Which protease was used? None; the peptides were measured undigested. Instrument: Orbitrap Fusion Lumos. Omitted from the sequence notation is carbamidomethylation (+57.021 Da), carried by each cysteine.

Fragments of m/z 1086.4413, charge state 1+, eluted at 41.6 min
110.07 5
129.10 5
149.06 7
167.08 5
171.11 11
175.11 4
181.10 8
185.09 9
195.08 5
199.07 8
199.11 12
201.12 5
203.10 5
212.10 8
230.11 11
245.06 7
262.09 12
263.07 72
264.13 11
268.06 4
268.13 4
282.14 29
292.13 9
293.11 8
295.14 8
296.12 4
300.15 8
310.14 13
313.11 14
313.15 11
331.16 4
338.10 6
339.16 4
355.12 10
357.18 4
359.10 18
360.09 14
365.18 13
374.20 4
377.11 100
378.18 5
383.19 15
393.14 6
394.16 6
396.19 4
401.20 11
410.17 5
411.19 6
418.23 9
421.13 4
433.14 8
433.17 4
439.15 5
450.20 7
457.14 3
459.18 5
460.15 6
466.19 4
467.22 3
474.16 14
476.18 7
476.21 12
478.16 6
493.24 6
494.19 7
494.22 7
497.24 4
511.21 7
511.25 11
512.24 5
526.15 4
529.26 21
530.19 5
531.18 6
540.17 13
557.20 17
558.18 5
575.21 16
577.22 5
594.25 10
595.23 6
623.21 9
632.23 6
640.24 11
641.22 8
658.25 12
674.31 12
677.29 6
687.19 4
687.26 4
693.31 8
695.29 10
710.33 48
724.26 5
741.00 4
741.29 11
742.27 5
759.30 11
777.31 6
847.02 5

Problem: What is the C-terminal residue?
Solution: That is tyrosine (Y).

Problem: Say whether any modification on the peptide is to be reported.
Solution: Yes. To be listed: oxidation on M1.

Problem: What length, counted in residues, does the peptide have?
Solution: Its length is 9 residues.

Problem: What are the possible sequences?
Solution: M(ox)DNPTTTQY
Confidence: 99%

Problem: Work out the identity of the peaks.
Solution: 310.14 = y2, 411.19 = y3, 512.24 = y4, 710.33 = y6, 263.07 = b2, 377.11 = b3, 474.16 = b4, 575.21 = b5, 777.31 = b7, 292.13 = y2-H2O, 494.22 = y4-H2O, 693.31 = y6-NH3, 199.07 = b2-CH4SO, 313.11 = b3-CH4SO, 410.17 = b4-CH4SO, 457.14 = b4-NH3, 511.21 = b5-CH4SO, 557.20 = b5-H2O, 558.18 = b5-NH3, 658.25 = b6-H2O, 759.30 = b7-H2O, 282.14 = int(PTT-H2O), 295.14 = int(NPT-H2O), 300.15 = int(PTT), 313.15 = int(NPT), 331.16 = int(TTQ), 401.20 = int(PTTT), 529.26 = int(PTTTQ)

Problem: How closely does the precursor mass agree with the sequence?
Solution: m/z (calc) = 1086.4408; error = +0.4 ppm.

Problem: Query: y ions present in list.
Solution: y2, y3, y4 and y6.

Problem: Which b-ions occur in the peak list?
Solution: b2, b3, b4, b5 and b7.

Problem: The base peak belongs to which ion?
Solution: The peak at m/z 377.11 is the ion b3, which here means the first 3 residues (MDN), charge 1+.